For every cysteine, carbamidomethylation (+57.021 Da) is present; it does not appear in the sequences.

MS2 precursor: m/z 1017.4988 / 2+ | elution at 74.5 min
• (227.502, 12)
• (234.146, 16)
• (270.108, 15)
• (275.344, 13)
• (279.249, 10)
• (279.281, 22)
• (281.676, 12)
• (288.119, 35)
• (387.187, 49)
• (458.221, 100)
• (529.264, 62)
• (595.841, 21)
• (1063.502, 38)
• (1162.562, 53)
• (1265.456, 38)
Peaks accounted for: 234.146: y2+ | 1063.502: y10+ | 1162.562: y11+ | 288.119: b3+ | 387.187: b4+ | 458.221: b5+ | 529.264: b6+ | 270.108: b3-H2O+
Candidate: (fo)-TSAVAALTEVNSADEAELSK
Confidence: very low, 35%
Neutral mass: 2032.983 Da

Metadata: The origin of the sample is Candida albicans. Glass-bead lysis, then 12% SDS-PAGE with 8 gel fractions per lane and in-gel tryptic digestion. C18 nanoLC with a 92 min gradient on a Q Exactive, DDA top-10 HCD. Reinjections used exclusion lists of the most abundant peptides. Sample details: strain: T0; genotype: wild type; material: cells; medium: YPD; time: exponential phase (OD 1.0-1.5). Digestion protease: trypsin. Run on Q Exactive.